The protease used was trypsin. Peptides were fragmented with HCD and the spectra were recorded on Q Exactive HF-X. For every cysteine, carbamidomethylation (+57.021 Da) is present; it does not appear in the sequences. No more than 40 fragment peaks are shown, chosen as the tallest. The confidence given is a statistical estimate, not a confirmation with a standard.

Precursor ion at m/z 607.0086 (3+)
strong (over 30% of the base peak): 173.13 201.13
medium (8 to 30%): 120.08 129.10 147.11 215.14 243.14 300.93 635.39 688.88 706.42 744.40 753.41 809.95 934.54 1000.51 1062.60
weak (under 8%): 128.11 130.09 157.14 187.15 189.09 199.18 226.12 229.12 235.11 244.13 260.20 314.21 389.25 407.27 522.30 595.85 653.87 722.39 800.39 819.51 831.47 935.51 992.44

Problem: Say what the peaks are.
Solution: 173.13 = a2, 201.13 = b2, 809.95 = y14^2, 129.10 = y1-18, 753.41 = y13^2, 706.42 = y6, 120.08 = imm F, 215.14 = internal-LE-28, 243.14 = internal-LE, 688.88 = y12^2, 147.11 = y1, 744.40 = y13-18^2, 635.39 = y5, 934.54 = y8, 1062.60 = y9, 1000.51 = b9, 260.20 = y2, 130.09 = y1-17, 314.21 = b3, 819.51 = y7, 522.30 = y4, 595.85 = y10^2, 244.13 = internal-DK, 229.12 = internal-DL, 407.27 = y3

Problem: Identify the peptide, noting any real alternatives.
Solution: SLLEADKQDLALS[+27.9949]FLK
Estimated confidence: fairly high, 90%